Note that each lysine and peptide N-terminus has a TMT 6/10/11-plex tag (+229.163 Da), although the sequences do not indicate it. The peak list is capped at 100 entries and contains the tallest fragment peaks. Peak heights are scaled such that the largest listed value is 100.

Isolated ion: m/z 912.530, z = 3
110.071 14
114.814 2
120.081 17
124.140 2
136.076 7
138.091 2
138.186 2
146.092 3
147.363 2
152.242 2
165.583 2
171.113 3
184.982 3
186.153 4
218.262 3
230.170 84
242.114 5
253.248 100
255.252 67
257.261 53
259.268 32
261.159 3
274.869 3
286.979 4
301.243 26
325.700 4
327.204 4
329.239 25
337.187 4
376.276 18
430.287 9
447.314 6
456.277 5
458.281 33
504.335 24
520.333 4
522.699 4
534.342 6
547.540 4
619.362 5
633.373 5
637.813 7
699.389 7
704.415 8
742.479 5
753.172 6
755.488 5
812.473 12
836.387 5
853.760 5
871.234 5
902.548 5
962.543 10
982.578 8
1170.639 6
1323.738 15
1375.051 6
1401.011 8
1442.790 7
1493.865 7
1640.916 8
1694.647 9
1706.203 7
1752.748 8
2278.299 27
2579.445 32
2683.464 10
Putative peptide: no peptide assigned
Neutral mass: 2734.568 Da

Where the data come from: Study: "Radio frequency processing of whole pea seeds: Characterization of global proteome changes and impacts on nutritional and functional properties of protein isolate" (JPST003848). The sample was taken from Lathyrus oleraceus subsp. oleraceus. The sample: material: seed protein isolate. Digestion of the proteins employed trypsin. Spectra from Q Exactive.